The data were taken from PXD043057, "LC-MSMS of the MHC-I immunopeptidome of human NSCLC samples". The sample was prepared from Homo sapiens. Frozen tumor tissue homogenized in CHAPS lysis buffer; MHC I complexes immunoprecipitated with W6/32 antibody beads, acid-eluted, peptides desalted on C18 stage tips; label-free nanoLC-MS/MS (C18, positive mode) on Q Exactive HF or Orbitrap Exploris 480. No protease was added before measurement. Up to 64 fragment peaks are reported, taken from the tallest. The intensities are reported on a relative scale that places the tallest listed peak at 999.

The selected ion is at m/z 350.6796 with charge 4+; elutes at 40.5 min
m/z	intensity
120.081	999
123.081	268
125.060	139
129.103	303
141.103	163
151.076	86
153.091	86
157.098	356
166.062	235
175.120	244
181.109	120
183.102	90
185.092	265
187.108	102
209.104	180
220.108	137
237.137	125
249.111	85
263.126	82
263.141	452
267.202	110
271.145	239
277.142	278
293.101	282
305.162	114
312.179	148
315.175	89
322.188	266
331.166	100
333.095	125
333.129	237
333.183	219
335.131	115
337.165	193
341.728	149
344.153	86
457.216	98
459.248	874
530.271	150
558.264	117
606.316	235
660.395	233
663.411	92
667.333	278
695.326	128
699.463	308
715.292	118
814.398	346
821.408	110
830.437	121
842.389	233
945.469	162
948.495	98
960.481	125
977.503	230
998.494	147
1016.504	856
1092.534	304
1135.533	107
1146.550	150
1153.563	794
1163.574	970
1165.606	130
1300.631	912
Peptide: VHADRNTFHRF (0.99)
Molecular formula: C62H90N22O16; Bond coverage: 8 of 10; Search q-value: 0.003; Source protein: AMP deaminase 2 (AMPD2, Q01433); Location: 423-433; Organism: Homo sapiens; Order taken from the database: N6-T7, R10-F11
Labelled peaks: 322.19 [y2 +RF]; 459.25 [y3 +H]; 606.32 [y4 +F]; 821.41 [y6 +NT]; 977.50 [y7 +R]; 1092.53 [y8 +D]; 1163.57 [y9 +A]; 1300.63 [y10 +H]; 237.14 [b2 +VH]; 305.16 [y2-NH3]; 960.48 [y7-NH3]; 1146.55 [y9-NH3]; 457.22 [int(ADRN)]; 120.08 [immonium F]